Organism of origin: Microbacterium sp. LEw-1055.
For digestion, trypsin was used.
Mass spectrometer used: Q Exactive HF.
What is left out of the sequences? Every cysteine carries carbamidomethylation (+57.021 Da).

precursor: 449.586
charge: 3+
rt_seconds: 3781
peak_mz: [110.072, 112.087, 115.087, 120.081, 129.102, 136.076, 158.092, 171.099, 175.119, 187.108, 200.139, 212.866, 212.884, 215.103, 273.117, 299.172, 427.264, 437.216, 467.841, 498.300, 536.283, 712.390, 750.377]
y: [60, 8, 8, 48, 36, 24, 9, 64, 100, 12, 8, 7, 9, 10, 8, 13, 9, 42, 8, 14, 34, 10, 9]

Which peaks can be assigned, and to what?
112.087 (imm(R-NH3)) | 120.081 (imm(F)) | 158.092 (y1-NH3) | 175.119 (y1) | 187.108 (int(VD-CO)) | 200.139 (b2) | 215.103 (int(VD)) | 273.117 (y2-NH3) | 299.172 (int(AAGV)) | 437.216 (y3) | 498.300 (b6) | 536.283 (y4) | 750.377 (y6)

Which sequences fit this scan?
* AKAAGVVDVVFDR (near certain)

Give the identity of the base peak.
The peak at m/z 175.119 is y1: the last residue (R), charge 1+.

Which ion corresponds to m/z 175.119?
For m/z 175.119, the assignment is y1: the last residue (R), charge 1+.

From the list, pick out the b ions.
b2 and b6.